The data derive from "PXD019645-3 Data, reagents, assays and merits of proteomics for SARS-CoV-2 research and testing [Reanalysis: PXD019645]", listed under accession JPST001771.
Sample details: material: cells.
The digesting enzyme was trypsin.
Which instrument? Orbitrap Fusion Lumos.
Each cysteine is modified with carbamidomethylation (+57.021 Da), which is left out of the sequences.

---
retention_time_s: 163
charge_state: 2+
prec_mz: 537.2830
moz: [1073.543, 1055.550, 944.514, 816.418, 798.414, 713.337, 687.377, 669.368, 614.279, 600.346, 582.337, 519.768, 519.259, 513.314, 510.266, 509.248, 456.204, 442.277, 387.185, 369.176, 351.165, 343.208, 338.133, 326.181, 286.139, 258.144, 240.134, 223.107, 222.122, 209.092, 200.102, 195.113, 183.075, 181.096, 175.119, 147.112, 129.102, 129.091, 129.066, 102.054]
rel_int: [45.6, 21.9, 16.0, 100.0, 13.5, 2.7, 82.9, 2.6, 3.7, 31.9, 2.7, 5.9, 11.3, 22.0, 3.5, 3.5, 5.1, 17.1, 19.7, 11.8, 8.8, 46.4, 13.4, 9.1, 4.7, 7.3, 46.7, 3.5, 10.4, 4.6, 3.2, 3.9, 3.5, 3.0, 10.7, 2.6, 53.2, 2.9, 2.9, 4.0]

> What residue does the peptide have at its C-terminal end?
That is arginine (R).

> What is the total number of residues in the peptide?
10 residues long.

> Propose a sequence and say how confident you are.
{"EKESSAVPAR": "99%"}

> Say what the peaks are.
- a1, 102.054
- y1, 175.119
- b2-H2O, 240.134
- b2, 258.144
- y3-NH3, 326.181
- y3, 343.208
- b3-H2O, 369.176
- b3, 387.185
- y4, 442.277
- b4-H2O, 456.204
- y5, 513.314
- y6-H2O, 582.337
- y6, 600.346
- b6-H2O, 614.279
- y7-H2O, 669.368
- y7, 687.377
- b7-H2O, 713.337
- y8-H2O, 798.414
- y8, 816.418
- y9, 944.514

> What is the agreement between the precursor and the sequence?
m/z (calc) = 537.2829; error = +0.1 ppm.

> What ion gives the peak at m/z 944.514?
What appears at m/z 944.514 is y9, namely the last 9 residues (KESSAVPAR), charge 1+.